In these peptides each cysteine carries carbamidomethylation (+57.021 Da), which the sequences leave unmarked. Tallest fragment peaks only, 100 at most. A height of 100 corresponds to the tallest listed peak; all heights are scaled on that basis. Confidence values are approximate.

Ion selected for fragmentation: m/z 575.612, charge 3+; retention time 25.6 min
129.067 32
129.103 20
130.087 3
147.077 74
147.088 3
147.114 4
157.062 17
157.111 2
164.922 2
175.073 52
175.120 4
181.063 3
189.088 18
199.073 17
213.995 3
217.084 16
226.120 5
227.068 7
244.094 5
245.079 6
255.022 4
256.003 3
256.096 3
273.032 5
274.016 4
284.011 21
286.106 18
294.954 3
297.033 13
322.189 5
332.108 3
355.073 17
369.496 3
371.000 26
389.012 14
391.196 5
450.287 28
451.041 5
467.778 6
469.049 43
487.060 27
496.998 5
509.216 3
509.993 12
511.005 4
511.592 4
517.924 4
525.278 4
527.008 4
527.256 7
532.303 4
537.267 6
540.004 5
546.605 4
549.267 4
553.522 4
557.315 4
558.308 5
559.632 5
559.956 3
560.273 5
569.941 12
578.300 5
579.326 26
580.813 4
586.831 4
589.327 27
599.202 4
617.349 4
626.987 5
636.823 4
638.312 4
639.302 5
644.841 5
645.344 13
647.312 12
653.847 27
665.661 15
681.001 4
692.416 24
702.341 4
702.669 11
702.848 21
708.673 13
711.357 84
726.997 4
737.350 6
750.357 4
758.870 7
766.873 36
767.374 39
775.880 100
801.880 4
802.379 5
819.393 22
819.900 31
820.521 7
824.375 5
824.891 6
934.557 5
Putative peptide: SSEDENENKIEFRK
Est. probability: 99%
Lower-ranked matches: none in contention
Modifications: none
Intensity explained: 61%
Bonds covered: 12 of 13
From protein: BTB/POZ domain-containing protein KCTD3 (KCTD3, Q9Y597)
Residues: 742-755
Observed mass: 1723.814 Da
Peak identities: 147.114 [y1]; 450.287 [y3]; 579.326 [y4]; 692.416 [y5]; 820.521 [y6]; 934.557 [y7]; 467.778 [y7 2+]; 532.303 [y8 2+]; 589.327 [y9 2+]; 653.847 [y10 2+]; 711.357 [y11 2+]; 775.880 [y12 2+]; 819.393 [y13 2+]; 546.605 [y13 3+]; 175.073 [b2]; 129.103 [y1-H2O]; 130.087 [y1-NH3]; 580.813 [y9-NH3 2+]; 644.841 [y10-H2O 2+]; 702.848 [y11-NH3 2+]; 766.873 [y12-H2O 2+]; 767.374 [y12-NH3 2+]; 157.062 [b2-H2O]; 286.106 [b3-H2O]; 147.077 [a2]; 569.941 [precursor-NH3 3+]; 189.088 [SE-CO internal]; 199.073 [SE-H2O internal]; 217.084 [SE internal]; 227.068 [ED-H2O internal]; 244.094 [EN internal]; 245.079 [ED internal]; 819.900 [y13 2+ isotope]

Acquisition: Source organism: Homo sapiens. The proteins underwent trypsin digestion. Fragmentation: HCD.